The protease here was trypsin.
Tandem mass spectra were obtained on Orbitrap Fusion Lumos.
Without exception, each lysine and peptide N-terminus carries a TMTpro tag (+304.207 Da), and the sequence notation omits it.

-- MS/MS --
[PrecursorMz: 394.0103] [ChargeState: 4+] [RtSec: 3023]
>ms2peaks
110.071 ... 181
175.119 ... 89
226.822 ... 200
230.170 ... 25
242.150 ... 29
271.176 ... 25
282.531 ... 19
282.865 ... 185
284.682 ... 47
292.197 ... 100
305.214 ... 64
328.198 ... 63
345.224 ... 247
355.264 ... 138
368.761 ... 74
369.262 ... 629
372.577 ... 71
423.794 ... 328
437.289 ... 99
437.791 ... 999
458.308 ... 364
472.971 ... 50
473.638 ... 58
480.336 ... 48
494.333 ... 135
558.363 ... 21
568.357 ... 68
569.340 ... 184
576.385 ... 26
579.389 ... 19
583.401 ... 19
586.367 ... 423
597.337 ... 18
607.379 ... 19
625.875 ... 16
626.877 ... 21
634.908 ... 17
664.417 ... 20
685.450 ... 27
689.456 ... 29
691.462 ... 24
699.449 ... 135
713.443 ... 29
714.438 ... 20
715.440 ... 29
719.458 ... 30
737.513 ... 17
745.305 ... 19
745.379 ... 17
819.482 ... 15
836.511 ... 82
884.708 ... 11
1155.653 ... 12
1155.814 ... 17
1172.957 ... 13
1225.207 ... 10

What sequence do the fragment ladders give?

A neutral mass of 1572.012 Da follows from the precursor at m/z 394.0103 with charge 4+.

Beginning at water plus a proton (19.018), read the y ions from the C-terminus:
y1 175.119: +156.101 = R
y3 345.224: +170.105 = a gap that may be A + V, or G + L/I (this step gives no order)
y4 458.308: +113.084 = L/I
y5 586.367: +128.059 = Q
y6 699.449: +113.082 = L/I
y7 836.511: +137.062 = H
From: last y ion; to: whole peptide (MH+); difference: 736.51 = K(+304.21) with the terminal +304.21

Combined: KHLQL<gap 170.105>R. These steps give only the mass of each gap. Mass does not tell L from I, so L stands for either.

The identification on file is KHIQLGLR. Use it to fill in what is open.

- GL: calculated 170.106, observed 170.105
Its calculated mass is 1572.012 Da, and the precursor gives 1572.012.

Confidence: 99%
Identified fragments:
- 175.119: y_1
- 345.224: y_3
- 458.308: y_4
- 586.367: y_5
- 699.449: y_6
- 836.511: y_7
- 737.513: b_1
- 369.262: b_1^2
- 437.791: b_2^2
- 292.197: b_2^3
- 494.333: b_3^2
- 558.363: b_4^2
- 372.577: b_4^3
- 271.176: y_2-NH3
- 328.198: y_3-NH3
- 569.340: y_5-NH3
- 819.482: y_7-NH3
- 634.908: b_6-NH3^2
- 242.150: internal IQ
- 110.071: imm(H)
- 305.214: cleaved tag